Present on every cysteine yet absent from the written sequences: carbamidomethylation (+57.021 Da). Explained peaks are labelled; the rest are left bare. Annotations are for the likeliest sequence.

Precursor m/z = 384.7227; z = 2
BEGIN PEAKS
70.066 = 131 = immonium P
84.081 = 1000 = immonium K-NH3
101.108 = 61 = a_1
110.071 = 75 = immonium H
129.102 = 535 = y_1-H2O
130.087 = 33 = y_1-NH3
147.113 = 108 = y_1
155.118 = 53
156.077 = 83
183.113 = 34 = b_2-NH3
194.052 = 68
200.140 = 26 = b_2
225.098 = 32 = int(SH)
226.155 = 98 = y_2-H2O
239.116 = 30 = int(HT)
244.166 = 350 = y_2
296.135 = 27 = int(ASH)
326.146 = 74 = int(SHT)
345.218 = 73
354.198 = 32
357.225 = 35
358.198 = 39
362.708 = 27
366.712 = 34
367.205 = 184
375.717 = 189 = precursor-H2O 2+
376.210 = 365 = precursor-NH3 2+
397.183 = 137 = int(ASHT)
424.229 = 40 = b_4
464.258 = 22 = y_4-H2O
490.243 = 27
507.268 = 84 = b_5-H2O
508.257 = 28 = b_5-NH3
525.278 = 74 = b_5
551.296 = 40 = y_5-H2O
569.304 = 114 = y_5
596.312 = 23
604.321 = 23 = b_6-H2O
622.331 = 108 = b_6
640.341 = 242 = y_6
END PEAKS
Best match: KASHTPK (99%)
Mods: none; Chemical formula: C33H57N11O10; Monoisotopic mass: 767.4290 Da; Explained intensity: 86%; Bond coverage: 5 of 6; Organism: Homo sapiens; Neutral mass: 767.431 Da

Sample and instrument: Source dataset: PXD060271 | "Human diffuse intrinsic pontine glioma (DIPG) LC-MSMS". Sample organism: Homo sapiens. Sample conditions: material: cells; extract: anti-Flag immunoprecipitation. The protease used was trypsin. Recorded with HCD fragmentation (instrument: Q Exactive HF).